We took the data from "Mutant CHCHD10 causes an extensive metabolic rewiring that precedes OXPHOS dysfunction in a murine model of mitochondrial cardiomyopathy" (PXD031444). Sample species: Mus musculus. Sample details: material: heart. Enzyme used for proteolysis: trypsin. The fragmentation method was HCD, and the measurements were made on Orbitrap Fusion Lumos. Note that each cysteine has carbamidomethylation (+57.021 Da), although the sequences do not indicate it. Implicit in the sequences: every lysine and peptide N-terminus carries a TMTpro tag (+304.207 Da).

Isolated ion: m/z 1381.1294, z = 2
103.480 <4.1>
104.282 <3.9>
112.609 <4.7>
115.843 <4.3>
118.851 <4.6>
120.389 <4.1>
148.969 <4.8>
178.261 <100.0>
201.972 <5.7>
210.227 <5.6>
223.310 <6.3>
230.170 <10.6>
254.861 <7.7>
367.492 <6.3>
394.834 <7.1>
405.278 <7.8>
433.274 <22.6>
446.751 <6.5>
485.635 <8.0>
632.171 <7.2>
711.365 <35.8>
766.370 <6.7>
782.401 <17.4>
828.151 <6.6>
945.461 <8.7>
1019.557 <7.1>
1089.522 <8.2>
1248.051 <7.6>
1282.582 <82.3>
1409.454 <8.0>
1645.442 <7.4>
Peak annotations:
  766.370 y6
  1282.582 y12
  433.274 b1 +Q
  711.365 b3 +YD
  782.401 b4 +A
  945.461 b5 +Y
  1089.522 b7 +GS
  405.278 a1
Hits:
1) QYDAYGSAGFDPGTSSSGQGYWR (confidence 90%)
Mods: only the fixed ones | Chemical formula: C116[13C]7H170N30[15N]2O41 | Theoretical neutral mass: 2760.2377 Da | Mass error: +2.4 ppm | Share of listed intensity explained: 44% | Backbone bonds with an ion: 7 of 22 | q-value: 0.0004 | Source protein: DnaJ homolog subfamily A member 3, mitochondrial (Dnaja3, Q99M87) | Position in protein: 153-175 | Taxon: Mus musculus | Measured neutral mass: 2760.244 Da